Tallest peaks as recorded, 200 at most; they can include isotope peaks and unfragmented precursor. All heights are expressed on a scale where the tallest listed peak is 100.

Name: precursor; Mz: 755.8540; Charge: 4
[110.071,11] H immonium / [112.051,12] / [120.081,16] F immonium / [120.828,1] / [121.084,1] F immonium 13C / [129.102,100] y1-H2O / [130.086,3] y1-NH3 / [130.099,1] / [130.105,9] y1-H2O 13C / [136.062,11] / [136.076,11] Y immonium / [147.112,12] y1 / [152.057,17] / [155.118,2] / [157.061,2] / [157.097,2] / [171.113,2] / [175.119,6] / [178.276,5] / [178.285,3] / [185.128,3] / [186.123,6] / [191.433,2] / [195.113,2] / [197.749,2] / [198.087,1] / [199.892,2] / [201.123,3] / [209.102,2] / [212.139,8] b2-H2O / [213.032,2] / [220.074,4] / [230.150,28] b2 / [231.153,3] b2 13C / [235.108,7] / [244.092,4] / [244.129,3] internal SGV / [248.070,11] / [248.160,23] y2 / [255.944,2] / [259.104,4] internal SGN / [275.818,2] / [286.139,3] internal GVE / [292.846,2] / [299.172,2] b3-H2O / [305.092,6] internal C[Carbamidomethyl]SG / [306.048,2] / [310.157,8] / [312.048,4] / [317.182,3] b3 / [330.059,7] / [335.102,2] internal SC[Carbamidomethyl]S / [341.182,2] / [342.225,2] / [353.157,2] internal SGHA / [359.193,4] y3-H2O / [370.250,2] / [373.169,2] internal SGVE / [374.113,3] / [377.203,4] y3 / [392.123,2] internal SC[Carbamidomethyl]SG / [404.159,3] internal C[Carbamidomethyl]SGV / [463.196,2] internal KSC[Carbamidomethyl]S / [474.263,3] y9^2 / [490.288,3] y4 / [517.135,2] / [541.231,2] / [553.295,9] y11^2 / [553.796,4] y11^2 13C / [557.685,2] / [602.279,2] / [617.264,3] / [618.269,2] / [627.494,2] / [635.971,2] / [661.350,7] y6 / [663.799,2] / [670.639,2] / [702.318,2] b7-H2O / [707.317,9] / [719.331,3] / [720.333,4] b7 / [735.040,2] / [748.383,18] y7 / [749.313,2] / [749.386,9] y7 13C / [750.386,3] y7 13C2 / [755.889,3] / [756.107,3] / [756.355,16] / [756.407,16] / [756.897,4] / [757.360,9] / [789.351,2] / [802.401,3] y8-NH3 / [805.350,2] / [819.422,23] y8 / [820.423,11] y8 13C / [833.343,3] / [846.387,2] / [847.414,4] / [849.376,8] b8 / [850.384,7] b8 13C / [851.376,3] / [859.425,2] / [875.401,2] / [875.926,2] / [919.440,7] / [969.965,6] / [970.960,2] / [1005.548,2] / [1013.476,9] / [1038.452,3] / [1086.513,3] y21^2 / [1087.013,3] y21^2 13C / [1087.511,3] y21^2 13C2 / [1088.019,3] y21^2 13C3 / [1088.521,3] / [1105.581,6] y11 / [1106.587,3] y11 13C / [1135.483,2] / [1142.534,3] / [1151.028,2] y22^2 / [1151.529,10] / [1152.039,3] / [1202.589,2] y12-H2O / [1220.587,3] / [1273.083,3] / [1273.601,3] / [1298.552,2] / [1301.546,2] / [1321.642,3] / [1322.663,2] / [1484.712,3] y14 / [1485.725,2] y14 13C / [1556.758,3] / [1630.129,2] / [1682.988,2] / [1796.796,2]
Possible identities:
1) TKSC[Carbamidomethyl]SGVEFSTSGHAYTDTGKASGNLETK - very strong, 99%
Elemental formula: C125H198N36O49S; Mass error: +1.3 ppm; Intensity explained: 55%; Protein match: Non-selective voltage-gated ion channel VDAC3 (Vdac3, Q60931); Position in protein: 33-61; Species: Mus musculus; Observed mass: 3019.387 Da

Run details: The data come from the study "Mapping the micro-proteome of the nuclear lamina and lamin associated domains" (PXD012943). Sample source (organism): Mus musculus. Protein cleavage by trypsin. The peptide ions were fragmented by HCD; the mass spectrometer was LTQ Orbitrap.